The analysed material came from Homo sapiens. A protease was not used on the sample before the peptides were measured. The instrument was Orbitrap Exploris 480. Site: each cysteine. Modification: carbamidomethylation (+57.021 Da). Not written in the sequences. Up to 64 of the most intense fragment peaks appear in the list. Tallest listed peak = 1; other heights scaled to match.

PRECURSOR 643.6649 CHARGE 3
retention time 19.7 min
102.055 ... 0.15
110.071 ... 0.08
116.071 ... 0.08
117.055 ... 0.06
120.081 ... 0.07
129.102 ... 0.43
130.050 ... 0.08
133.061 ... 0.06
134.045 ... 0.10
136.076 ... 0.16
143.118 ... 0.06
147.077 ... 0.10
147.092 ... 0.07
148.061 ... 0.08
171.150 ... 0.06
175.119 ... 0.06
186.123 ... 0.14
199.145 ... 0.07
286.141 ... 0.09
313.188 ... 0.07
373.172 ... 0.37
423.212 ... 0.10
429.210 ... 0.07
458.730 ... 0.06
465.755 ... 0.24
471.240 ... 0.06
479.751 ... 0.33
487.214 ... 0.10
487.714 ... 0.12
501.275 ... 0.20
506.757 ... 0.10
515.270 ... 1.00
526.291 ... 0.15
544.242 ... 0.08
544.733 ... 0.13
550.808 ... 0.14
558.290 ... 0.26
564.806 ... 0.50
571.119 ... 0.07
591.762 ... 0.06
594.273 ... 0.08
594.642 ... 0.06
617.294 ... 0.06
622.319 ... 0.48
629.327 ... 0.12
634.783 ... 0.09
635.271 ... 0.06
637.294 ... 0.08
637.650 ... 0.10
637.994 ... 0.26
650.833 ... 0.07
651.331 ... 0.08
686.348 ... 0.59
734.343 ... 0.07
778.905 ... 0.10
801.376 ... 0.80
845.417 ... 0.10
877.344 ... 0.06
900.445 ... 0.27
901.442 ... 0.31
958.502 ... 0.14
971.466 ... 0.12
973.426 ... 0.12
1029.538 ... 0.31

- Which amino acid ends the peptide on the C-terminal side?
  Glutamate, written E.

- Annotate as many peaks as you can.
  102.055 (imm. E); 130.050 (y1-H2O+); 148.061 (y1+); 186.123 (b2+); 286.141 (int. AVD); 373.172 (y4+); 423.212 (b8++); 471.240 (b9-NH3++); 479.751 (b9++); 501.275 (y5+); 506.757 (b10-NH3++); 515.270 (b10++); 564.806 (b11++); 622.319 (b12++); 629.327 (y7+); 637.650 (precursor-H2O+++); 637.994 (precursor-NH3+++); 650.833 (b13++); 651.331 (b13++ 13C); 686.348 (y8+); 778.905 (b16++); 801.376 (y9+); 845.417 (b8+); 900.445 (y10+); 958.502 (b9+); 971.466 (y11+); 1029.538 (b10+)

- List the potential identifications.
  * KGESRSEALAVDGAGKPGAE (prob. 99%)

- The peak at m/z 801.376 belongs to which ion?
  m/z 801.376 corresponds to y9+, i.e. the last 9 residues (DGAGKPGAE), charge 1+.